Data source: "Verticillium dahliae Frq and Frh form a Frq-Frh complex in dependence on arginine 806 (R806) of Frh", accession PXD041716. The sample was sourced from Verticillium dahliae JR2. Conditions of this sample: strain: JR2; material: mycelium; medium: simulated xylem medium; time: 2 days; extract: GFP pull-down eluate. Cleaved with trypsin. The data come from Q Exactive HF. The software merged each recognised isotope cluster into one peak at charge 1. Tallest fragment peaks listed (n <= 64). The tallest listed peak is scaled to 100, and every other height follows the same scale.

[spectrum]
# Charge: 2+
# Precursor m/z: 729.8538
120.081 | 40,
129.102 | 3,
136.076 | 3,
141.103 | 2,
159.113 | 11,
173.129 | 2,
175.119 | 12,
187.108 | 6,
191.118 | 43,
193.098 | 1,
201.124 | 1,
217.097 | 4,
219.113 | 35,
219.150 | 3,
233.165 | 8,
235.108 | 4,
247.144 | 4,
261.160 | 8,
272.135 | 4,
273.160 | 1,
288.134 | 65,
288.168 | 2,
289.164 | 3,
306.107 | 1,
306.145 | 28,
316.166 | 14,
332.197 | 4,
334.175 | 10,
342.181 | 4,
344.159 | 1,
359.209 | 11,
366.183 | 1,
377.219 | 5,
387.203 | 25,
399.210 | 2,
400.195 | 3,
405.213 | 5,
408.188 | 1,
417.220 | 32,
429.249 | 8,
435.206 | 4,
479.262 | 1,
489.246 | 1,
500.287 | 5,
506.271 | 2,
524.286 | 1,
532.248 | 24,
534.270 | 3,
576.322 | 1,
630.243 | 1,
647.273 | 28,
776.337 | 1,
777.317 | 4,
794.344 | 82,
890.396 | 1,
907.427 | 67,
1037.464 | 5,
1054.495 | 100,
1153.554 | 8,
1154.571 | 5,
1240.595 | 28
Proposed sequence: AFSVFLFDDQNR
Certainty: 0.99
Chemical formula: C67H95N17O20
Theoretical neutral mass: 1457.6939 Da
Matched intensity: 91%
Bond coverage: 10 of 11
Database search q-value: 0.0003
From protein: isopentenyl-diphosphate Delta-isomerase (BJF96_g8533, A0A2J8DLL3)
Residues: 81-92
Taxon: Verticillium dahliae
Order not shown by the fragments: A1-F2
Assigned peaks:
ion	m/z
y1	175.119
y2	289.164
y3	417.220
y4	532.248
y5	647.273
y6	794.344
y7	907.427
y8	1054.495
y9	1153.554
y10	1240.595
b2	219.113
b3	306.145
b4	405.213
y2-NH3	272.135
y3-H2O	399.210
y3-NH3	400.195
y5-NH3	630.243
y6-H2O	776.337
y6-NH3	777.317
y7-NH3	890.396
y8-NH3	1037.464
b3-H2O	288.134
b4-H2O	387.203
b5-H2O	534.270
a2	191.118
a4	377.219
internal SV-CO	159.113
internal SV	187.108
internal FS-H2O	217.097
internal VF-CO	219.150
internal FL-CO	233.165
internal FS	235.108
internal VF	247.144
internal FL	261.160
internal FSV-H2O	316.166
internal FSV	334.175
immonium F	120.081